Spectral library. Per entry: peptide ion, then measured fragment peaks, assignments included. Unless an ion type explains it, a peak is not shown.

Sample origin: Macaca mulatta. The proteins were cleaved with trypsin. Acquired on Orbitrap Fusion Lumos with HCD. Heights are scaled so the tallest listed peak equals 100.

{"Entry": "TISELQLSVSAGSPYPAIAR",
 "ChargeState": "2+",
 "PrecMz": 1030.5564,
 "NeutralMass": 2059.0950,
 "productMz": [187.144,215.140,413.201,431.213,527.328,787.447,931.501,1002.523,1089.571,1188.621,1275.673,1388.759],
 "I": [16,16,26,21,23,46,66,32,72,30,100,55],
 "label": ["a2","b2","b4-18","b4","y5","y7","y9","y10","y11","y12","y13","y14"]}
How sure: 0.99